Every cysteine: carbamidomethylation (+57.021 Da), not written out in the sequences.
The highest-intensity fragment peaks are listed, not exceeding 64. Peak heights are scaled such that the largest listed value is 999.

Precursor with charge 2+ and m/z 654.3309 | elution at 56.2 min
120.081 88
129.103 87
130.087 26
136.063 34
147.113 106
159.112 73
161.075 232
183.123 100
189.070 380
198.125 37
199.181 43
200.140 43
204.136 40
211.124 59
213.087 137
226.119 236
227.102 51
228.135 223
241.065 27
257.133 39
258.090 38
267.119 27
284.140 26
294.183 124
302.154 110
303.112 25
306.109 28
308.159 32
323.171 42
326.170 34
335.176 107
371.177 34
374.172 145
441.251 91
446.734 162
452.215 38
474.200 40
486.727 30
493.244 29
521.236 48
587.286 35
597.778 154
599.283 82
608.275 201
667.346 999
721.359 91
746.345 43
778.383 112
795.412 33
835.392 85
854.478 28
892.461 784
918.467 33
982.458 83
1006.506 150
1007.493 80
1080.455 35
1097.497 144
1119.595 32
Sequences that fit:
1. GMLNPQPEFFK	99%
Calculated mass: 1306.6380 Da
Precursor mass error: +7.1 ppm
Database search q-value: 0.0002
Protein: Citramalate synthase (BruAb1_0698, Q57E61)
Organism: Brucella abortus
Fragment ions:
667.35  y5
892.46  y7
189.07  b2
226.12  internal-PQ
161.08  a2
228.14  internal-LN
446.73  y7++
1006.51  y8
374.17  internal-PEF
294.18  y2
778.38  y6-NH3
302.15  b3
147.11  y1
441.25  y3
120.08  immonium F
129.10  y1-H2O
599.28  internal-PQPEF
227.10  internal-PE
200.14  internal-LN-CO
323.17  internal-PQP
452.22  internal-PQPE
198.13  internal-PQ-CO
795.41  y6
1119.60  y9
284.14  b3-H2O
130.09  y1-NH3

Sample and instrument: Sampled organism(s): Brucella abortus. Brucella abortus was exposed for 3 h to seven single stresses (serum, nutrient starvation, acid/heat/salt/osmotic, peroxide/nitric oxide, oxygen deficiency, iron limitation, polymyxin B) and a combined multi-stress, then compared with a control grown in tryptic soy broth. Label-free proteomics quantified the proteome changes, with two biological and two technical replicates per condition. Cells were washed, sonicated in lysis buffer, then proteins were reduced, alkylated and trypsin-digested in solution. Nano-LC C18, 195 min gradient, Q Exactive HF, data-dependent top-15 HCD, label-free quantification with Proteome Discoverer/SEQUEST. Recorded for this sample: strain: 104-M; material: cells. The proteins were cleaved with trypsin.